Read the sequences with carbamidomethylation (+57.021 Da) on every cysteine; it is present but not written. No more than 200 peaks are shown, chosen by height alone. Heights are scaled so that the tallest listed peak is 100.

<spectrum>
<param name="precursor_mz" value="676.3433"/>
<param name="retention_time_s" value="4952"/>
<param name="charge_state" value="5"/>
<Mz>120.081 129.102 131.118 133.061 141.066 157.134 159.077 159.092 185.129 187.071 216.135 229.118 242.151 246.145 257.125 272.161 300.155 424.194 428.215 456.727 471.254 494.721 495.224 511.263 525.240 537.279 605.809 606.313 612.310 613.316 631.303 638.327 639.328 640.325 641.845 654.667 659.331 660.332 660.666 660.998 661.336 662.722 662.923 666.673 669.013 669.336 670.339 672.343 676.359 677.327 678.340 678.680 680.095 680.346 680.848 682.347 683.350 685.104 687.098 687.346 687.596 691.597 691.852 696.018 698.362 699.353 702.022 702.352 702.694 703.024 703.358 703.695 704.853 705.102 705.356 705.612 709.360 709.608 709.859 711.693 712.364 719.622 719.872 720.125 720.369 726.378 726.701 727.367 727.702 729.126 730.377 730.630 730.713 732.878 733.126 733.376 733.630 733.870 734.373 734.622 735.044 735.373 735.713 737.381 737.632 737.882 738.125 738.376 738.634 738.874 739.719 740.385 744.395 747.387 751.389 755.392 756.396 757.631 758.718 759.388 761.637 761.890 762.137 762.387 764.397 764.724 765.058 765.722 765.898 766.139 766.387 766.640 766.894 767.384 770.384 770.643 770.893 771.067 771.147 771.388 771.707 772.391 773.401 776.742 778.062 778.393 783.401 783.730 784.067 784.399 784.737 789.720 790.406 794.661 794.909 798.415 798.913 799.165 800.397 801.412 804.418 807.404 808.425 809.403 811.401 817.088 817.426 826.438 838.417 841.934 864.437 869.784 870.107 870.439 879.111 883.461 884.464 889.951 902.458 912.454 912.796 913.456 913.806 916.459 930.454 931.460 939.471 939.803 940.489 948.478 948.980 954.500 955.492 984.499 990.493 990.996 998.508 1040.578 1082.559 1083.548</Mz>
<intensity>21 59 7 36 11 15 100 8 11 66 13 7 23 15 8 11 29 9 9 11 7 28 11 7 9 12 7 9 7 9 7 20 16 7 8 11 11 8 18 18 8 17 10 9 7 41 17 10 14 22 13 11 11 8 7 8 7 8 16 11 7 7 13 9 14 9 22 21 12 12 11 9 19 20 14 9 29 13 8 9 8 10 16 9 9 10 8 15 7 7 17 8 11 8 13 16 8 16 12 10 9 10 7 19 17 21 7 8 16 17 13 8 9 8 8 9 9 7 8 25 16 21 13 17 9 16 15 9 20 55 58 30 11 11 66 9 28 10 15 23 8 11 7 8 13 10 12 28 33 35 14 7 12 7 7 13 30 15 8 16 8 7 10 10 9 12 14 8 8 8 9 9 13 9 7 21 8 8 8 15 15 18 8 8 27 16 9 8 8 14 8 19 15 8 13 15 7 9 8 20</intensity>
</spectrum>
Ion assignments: 133.061 [y1] | 246.145 [y2] | 511.263 [y5] | 612.310 [y6] | 669.336 [y7] | 770.384 [y8] | 883.461 [y9] | 954.500 [y10] | 1083.548 [y11] | 606.313 [y12^2] | 641.845 [y13^2] | 800.397 [y16^2] | 864.437 [y17^2] | 990.493 [y19^2] | 660.666 [y19^3] | 698.362 [y20^3] | 1082.559 [y21^2] | 764.724 [y22^3] | 783.730 [y23^3] | 912.454 [y27^3] | 187.071 [b2] | 300.155 [b3] | 428.215 [b4] | 801.412 [b8] | 930.454 [b9] | 889.951 [b17^2] | 940.489 [b18^2] | 699.353 [b20^3] | 870.107 [b25^3] | 229.118 [y2-NH3] | 913.456 [y18-NH3^2] | 783.401 [b8-H2O] | 456.727 [b9-H2O^2] | 759.388 [b15-H2O^2] | 159.077 [a2] | 272.161 [a3] | 902.458 [a9] | 257.125 [int GQA] | 660.998 [y19^3 13C] | 661.336 [y19^3 13C2] | 670.339 [y7 13C] | 765.058 [y22^3 13C] | 784.067 [y23^3 13C] | 784.399 [y23^3 13C2] | 784.737 [y23^3 13C3] | 870.439 [b25^3 13C] | 884.464 [y9 13C] | 912.796 [y27^3 13C] | 931.460 [b9 13C] | 990.996 [y19^2 13C]
Candidate sequences:
* DAIQSKASEVGQAIHDKTSEAKEALTGTGHAIN (confidence 99%)
Error: -1.7 ppm | Share of listed intensity explained: 34% | Protein match: Ankyrin-1-like isoform X1 (LOC113497879, A0A7E5VYS0) | Protein positions: 2026-2058 | Species: Trichoplusia ni | Precursor neutral mass: 3376.680 Da | Order not shown by the fragments: D1-A2, S5-K6, A7-S8, H15-D16, S19-E20, G29-A31

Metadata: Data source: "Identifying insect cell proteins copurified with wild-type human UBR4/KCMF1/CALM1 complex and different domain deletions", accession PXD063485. Organism(s): Trichoplusia ni. Sample conditions: strain: High Five cells; material: purified recombinant human UBR4/KCMF1/CALM1 complex with copurified insect proteins; extract: HisTrap affinity and size-exclusion purification. Digestion protease: Asp-N. Instrument: Orbitrap Exploris 480; fragmentation: HCD.